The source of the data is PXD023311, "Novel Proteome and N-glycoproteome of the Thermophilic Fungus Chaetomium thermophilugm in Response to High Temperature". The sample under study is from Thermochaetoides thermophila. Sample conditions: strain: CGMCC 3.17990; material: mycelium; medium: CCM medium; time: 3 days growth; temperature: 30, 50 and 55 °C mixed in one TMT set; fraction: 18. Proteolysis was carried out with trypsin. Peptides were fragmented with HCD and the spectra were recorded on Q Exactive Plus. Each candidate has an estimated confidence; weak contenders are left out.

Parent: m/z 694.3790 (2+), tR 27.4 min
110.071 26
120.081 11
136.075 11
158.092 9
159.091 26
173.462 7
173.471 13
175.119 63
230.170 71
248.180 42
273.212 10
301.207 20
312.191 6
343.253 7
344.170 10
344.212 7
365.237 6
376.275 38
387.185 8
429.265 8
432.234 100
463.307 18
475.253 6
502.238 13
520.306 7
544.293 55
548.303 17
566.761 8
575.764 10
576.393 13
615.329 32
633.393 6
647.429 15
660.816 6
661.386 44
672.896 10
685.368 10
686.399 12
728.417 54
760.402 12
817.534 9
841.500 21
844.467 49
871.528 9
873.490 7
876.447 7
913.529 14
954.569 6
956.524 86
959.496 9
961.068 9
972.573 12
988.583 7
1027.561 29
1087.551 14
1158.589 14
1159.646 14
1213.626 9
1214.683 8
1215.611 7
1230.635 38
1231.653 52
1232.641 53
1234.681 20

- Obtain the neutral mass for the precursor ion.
  In daltons, 1386.743, from (m/z − 1.00728) × 2.

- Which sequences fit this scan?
  (+229.16)-AQDAILDAWR
Assignment confidence: 99%

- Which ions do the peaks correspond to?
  {"158.09": "y1-NH3", "159.09": "imm(W)", "175.12": "y1", "230.17": "cleaved tag", "273.21": "a1", "301.21": "b1", "344.17": "y2-NH3", "429.27": "b2", "432.23": "y3", "544.29": "b3", "615.33": "b4", "685.37": "p-H2O^2", "728.42": "b5", "841.50": "b6", "844.47": "y7", "956.52": "b7", "959.50": "y8", "1027.56": "b8", "1087.55": "y9"}
Probably mixed in: (+229.16)-GNFLPITIER/2 at m/z 694.91, with b3 548.30, b4 661.39, b6 871.53, b7 972.57, y8 988.58